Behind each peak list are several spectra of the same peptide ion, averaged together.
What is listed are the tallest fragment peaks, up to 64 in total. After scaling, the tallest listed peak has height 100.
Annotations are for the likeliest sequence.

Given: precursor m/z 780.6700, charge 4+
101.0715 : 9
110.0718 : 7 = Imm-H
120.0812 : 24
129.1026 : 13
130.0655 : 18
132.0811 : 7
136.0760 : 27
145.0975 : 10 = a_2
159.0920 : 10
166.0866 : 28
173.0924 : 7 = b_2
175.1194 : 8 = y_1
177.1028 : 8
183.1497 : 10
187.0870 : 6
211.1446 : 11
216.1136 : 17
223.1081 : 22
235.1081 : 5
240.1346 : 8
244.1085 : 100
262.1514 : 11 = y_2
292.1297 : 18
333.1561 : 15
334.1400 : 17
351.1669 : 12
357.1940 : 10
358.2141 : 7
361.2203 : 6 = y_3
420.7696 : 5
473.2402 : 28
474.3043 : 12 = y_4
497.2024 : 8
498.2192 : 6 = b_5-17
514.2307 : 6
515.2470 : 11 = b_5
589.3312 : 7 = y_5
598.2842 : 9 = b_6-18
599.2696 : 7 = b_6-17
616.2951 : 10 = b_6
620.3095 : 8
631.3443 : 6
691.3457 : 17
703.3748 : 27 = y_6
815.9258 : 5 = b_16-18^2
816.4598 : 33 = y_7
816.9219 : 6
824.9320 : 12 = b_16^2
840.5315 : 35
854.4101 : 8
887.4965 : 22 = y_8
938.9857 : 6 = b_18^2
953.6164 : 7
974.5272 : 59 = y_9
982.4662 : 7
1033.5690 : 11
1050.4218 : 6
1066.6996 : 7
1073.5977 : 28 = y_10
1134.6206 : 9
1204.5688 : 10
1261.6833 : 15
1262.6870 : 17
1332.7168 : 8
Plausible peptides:
1. TADNLTPIAIHSATLEIDAVVSALNDLVSR: 0.99
Chemical formula: C135H227N37O47; Intensity explained: 33%; Backbone bonds with an ion: 15 of 29

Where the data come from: Organism: Escherichia coli. The fragmentation method was HCD.